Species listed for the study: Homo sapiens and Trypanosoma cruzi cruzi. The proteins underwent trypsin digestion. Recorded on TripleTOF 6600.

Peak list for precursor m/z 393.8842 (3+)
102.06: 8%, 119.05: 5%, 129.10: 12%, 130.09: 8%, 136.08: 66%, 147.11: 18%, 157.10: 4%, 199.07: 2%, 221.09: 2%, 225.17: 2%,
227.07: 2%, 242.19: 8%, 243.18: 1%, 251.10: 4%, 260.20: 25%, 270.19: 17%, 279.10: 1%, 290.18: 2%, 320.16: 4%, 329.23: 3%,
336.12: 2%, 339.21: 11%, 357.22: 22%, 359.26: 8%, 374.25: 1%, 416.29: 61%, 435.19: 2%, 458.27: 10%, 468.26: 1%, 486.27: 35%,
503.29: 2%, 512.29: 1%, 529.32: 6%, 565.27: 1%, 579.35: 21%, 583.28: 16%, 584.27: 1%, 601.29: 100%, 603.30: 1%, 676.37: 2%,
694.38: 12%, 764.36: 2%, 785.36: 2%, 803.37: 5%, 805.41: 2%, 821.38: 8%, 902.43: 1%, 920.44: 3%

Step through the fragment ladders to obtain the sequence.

The neutral mass is 1178.631 Da for the 3+ precursor at m/z 393.8842.

y series, read from the C-terminus, beginning at water plus a proton (19.018):
y1 147.11: +128.09 = K
y2 260.20: +113.09 = L/I
y3 359.26: +99.06 = V
y4 416.29: +57.03 = G
y5 579.35: +163.06 = Y
y6 694.38: +115.03 = D
Interval from the last y ion to the full peptide (MH+): 485.26 = a stretch that the mass alone does not identify

b series read N-terminus first; origin at a proton (1.007):
b2 270.19: +269.18 = tentatively L/I + R, order unknown
b3 357.22: +87.03 = S
b4 486.27: +129.05 = E
b5 601.29: +115.02 = D
b6 764.36: +163.07 = Y
b7 821.38: +57.02 = G
b8 920.44: +99.06 = V
From the last b ion to the whole peptide (MH+, less water): 241.19 = tentatively K + L/I, order unknown

These steps get as far as [269.18 Da]SEDYGVLK, leaving the gaps open. Read L as L or I.

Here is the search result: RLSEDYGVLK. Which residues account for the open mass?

- RL: calculated 269.185, observed 269.18
Total: 1178.630 Da calculated, 1178.631 Da from the precursor.

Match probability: 0.99
Fragment matches: imm E (102.06); y1-H2O (129.10); y1-NH3 (130.09); imm Y (136.08); y1 (147.11); internal YG (221.09); a2 (242.19); y2 (260.20); b2 (270.19); y5 2+ (290.18); internal YGV (320.16); a3 (329.23); internal DYG (336.12); b3-H2O (339.21); b3 (357.22); y3 (359.26); y4 (416.29); internal DYGV (435.19); a4 (458.27); b4-H2O (468.26); b4 (486.27); y5 (579.35); b5-H2O (583.28); b5-NH3 (584.27); b5 (601.29); y6-H2O (676.37); y6 (694.38); b6 (764.36); b7-H2O (803.37); y7-H2O (805.41); b7 (821.38); b8-H2O (902.43); b8 (920.44)